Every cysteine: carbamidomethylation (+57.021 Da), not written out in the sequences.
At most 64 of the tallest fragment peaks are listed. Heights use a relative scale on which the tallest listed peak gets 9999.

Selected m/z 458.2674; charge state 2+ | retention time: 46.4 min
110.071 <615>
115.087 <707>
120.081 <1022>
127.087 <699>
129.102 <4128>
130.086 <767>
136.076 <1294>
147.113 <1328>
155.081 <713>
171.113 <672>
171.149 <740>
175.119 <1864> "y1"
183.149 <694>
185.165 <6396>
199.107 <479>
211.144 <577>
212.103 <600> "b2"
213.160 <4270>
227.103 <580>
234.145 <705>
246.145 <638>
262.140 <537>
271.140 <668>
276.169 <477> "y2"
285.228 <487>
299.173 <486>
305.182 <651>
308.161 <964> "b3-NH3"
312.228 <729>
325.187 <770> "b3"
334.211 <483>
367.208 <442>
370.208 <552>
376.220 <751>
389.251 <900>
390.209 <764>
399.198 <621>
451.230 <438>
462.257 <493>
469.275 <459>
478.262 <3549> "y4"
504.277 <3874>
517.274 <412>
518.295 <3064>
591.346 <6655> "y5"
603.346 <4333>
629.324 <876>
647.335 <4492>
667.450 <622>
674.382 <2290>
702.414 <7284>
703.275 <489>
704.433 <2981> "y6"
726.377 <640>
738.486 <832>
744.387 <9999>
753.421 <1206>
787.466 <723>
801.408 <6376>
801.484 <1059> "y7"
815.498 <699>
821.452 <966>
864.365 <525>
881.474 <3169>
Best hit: NPLLTTTR, probability 0.99
Theoretical neutral mass: 914.5185 Da
Precursor mass error: +1.9 ppm
Intensity explained: 17%
Order not fixed by the main ion series: none
Further peaks fit a co-eluting peptide: VIVVGAAASK/2 at m/z 457.79, with y1 = 147.113, b2 = 213.160, y2 = 234.145, y3 = 305.182, b3 = 312.228, y4 = 376.220, y6 = 504.277, y7 = 603.346, y8 = 702.414, y9 = 815.498

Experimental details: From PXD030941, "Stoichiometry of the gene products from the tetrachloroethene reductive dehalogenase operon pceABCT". Digestion was done with trypsin. The instrument used was Orbitrap Exploris 480.